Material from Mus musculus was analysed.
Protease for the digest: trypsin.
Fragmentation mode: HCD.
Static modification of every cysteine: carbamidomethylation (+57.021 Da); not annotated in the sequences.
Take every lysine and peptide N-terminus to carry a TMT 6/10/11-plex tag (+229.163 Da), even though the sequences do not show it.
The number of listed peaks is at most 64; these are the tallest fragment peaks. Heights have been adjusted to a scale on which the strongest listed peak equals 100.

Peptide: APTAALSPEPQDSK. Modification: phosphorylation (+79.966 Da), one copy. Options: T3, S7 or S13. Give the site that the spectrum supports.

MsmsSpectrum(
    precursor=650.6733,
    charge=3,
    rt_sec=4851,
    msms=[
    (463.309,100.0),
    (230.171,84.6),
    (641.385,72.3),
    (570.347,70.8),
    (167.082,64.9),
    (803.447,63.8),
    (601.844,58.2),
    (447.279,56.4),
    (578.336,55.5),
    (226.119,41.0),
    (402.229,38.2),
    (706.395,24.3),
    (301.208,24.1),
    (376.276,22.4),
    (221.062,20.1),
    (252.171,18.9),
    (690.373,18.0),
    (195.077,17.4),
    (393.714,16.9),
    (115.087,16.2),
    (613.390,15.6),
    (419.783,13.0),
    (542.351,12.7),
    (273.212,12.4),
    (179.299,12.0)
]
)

The site turns out to be S7: APTAALS[Phospho]PEPQDSK. Evidence: b4 at 570.347 and b5 at 641.385. Fits S7. Does not fit T3. y2 at 463.309, y3 at 578.336 and y5 at 803.447: consistent with S7, not with S13.

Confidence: high, 99%
Assignments:
376.276 y1
463.309 y2
578.336 y3
706.395 y4
803.447 y5
402.229 y5 2+
301.208 b1
570.347 b4
641.385 b5
393.714 y5-NH3 2+
273.212 a1
542.351 a4
613.390 a5
226.119 internal PQ
230.171 intact tag